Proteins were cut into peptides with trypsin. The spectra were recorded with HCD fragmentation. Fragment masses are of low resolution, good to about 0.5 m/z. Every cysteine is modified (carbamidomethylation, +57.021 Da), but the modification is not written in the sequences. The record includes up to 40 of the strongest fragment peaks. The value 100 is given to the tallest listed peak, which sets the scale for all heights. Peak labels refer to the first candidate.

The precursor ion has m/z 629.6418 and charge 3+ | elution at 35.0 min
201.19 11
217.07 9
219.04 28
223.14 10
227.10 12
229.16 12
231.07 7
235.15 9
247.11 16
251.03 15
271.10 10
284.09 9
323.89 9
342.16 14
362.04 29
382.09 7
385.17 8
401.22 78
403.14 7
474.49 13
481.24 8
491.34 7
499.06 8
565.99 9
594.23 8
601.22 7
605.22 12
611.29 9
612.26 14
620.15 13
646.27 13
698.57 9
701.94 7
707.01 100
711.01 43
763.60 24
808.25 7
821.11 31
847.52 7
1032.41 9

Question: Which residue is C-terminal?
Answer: Residue: arginine (R).

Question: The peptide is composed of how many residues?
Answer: Peptide length = 15 residues.

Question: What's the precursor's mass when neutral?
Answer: Subtract 1.00728 from the m/z and multiply the result by 3: 1885.904 Da.

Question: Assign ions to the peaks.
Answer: 403.14: y3 +VER | 808.25: y6 +EIY | 707.01: y11++ | 763.60: y12++ +I | 821.11: y13++ +D | 247.11: b2 +DM | 362.04: b3 +D | 605.22: b10++ | 385.17: y3-H2O | 229.16: b2-H2O | 219.04: a2

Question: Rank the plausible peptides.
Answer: DMDIPVRHDEIYVER
Match confidence: 99%